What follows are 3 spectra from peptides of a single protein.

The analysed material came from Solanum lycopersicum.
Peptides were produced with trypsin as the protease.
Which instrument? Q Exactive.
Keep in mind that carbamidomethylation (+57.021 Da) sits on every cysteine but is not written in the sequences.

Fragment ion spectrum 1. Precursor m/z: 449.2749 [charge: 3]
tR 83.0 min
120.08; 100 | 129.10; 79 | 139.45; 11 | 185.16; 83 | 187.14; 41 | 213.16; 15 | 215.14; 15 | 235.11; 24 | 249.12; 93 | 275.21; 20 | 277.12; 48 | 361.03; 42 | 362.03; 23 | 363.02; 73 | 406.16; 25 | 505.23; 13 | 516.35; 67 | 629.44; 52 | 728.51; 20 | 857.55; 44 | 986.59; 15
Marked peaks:
120.08  imm. F
129.10  y1-H2O
185.16  a2
213.16  b2
249.12  int. FE-CO
275.21  y2
277.12  int. FE
406.16  int. FEE
505.23  int. VFEE
516.35  y5
629.44  y6
728.51  y7
857.55  y8
986.59  y9
Rank 1: IVFEEVIGALKK, 99%

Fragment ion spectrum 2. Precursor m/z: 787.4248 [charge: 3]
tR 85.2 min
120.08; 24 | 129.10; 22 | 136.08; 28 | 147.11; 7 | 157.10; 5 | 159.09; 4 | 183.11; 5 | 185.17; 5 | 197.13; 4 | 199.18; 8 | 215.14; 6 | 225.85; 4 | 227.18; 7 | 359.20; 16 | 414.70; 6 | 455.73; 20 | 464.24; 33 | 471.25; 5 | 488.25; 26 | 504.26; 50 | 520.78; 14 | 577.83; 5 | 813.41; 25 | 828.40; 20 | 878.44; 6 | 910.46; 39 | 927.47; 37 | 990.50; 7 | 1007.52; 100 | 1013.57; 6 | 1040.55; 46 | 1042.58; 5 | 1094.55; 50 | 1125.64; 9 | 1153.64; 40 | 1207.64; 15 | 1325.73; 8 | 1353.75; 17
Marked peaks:
159.09  imm. W
199.18  int. IL-CO
227.18  int. IL
359.20  y3
414.70  b7^2
455.73  y8^2
464.24  b8^2
488.25  y4
504.26  y9^2
520.78  b9^2
813.41  y7
828.40  b7
910.46  y8
927.47  b8
1007.52  y9
1040.55  b9
1094.55  y10
1125.64  a10
1153.64  b10
1207.64  y11
1353.75  b12
Rank 1: GRWPTTEVILISPPPIDEPSR, 99%

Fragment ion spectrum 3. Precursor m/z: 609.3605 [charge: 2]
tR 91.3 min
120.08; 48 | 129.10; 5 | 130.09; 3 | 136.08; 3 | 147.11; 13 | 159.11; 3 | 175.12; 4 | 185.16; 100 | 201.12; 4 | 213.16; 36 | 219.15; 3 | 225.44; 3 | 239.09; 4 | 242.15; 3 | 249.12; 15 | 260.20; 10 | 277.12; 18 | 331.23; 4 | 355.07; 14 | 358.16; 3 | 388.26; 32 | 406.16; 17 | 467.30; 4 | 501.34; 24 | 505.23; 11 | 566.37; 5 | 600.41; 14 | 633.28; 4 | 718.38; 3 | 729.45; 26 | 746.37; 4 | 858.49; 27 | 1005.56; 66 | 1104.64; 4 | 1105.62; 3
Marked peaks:
120.08  imm. F
129.10  y1-H2O
130.09  y1-NH3
147.11  y1
185.16  a2
213.16  b2
242.15  int. IGA
249.12  int. FE-CO
260.20  y2
277.12  int. FE
331.23  y3
358.16  int. EEV
388.26  y4
406.16  int. FEE
501.34  y5
505.23  int. VFEE
600.41  y6
729.45  y7
858.49  y8
1005.56  y9
1104.64  y10
Rank 1: IVFEEVIGALK, 99%

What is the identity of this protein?
SGNH hydrolase-type esterase domain-containing protein (LOC101247090, A0A3Q7FQ67).

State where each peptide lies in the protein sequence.
GRWPTTEVILISPPPIDEPSR (110-130), IVFEEVIGALK (199-209), IVFEEVIGALKK (199-210).

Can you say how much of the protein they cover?
33 of the 240 residues, or 14%.